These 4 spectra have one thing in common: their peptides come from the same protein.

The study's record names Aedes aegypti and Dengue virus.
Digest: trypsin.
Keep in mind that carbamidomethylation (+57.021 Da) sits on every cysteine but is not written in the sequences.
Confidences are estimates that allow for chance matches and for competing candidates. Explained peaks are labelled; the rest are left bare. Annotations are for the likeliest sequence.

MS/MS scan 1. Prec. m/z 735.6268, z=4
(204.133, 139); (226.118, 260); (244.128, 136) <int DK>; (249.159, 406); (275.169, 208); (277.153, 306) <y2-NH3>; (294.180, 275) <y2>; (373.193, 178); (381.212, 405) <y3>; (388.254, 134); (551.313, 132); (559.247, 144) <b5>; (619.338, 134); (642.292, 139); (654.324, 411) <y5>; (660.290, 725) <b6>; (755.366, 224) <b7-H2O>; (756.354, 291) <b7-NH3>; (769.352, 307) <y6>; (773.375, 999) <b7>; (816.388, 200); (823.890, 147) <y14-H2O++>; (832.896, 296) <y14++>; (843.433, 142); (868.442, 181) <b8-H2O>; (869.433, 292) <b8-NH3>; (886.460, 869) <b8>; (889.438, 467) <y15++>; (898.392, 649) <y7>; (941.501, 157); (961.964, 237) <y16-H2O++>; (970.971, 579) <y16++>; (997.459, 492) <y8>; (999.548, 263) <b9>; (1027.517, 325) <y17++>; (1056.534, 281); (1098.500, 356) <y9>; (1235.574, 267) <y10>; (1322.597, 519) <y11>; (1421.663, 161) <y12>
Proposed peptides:
  DSNKNTLIIYLDKVSHTVEDCLSFK | 0.99

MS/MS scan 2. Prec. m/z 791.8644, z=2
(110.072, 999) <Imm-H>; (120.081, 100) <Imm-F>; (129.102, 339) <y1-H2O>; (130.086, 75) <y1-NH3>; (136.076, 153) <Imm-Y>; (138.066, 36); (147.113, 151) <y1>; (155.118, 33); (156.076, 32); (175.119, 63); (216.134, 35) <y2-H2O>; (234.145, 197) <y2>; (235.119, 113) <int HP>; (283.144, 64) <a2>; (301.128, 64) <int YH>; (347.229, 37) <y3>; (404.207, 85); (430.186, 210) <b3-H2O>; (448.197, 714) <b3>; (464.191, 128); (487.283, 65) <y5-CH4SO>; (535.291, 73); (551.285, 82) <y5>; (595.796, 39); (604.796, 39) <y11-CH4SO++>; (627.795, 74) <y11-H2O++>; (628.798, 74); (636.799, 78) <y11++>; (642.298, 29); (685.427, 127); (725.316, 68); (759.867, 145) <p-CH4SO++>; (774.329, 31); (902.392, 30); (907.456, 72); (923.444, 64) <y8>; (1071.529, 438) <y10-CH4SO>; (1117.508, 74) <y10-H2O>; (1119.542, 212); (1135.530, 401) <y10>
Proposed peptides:
  FYHPDKEDGM(ox)LSK | 0.99

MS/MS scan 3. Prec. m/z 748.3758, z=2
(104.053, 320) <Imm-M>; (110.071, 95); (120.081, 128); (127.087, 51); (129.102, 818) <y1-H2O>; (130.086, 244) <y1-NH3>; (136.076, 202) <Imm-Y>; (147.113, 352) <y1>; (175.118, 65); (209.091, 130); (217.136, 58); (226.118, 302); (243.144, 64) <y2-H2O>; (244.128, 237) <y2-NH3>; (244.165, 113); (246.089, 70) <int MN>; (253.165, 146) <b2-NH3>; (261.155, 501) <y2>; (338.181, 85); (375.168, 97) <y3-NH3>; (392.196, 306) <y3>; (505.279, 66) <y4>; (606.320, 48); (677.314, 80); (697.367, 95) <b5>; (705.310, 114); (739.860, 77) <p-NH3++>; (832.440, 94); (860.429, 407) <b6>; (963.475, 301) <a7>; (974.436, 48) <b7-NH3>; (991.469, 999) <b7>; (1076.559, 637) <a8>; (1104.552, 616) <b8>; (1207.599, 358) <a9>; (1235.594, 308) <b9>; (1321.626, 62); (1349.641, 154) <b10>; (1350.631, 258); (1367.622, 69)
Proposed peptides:
  IRYYTYMIMNK | 0.99

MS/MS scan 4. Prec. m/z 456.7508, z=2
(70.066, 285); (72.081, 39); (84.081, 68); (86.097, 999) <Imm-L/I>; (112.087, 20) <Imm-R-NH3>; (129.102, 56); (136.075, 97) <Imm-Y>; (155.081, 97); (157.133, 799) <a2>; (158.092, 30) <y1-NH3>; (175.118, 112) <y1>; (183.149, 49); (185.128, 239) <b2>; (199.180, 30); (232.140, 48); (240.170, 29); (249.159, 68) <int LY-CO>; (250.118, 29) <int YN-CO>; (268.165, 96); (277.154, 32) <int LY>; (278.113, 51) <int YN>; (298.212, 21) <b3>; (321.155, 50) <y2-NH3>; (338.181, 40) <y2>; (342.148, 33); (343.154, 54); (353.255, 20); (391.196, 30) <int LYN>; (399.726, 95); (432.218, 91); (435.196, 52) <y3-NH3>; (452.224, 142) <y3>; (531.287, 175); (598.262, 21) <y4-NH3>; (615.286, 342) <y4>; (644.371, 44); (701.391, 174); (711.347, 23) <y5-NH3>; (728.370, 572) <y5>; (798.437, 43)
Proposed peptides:
  AILYNYR | 0.99

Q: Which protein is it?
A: Complement C3 (C3, Q2UVX4, Bos taurus).